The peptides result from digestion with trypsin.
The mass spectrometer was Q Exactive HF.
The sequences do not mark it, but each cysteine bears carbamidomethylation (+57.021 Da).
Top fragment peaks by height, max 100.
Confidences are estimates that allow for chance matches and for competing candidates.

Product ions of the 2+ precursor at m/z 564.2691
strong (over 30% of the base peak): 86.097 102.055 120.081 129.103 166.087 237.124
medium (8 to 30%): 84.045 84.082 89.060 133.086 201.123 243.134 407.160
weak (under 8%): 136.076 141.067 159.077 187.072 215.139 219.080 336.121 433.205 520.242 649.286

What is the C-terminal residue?
F (phenylalanine).

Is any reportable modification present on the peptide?
Yes, list oxidation on M3.

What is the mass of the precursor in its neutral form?
Taking the proton mass 1.00728 off the m/z and then multiplying by 2 gives 1126.524 Da.

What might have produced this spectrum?
STM[+15.9949]ALELEAF (almost certain)

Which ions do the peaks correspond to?
y1 166.09; y2 237.12; b3 336.12; b4 407.16; b5 520.24; b6 649.29; int(LE-CO) 215.14; int(M[+15.9949]A) 219.08; int(LE) 243.13; immonium E-H2O 84.05; immonium L/I 86.10; immonium E 102.06; immonium F 120.08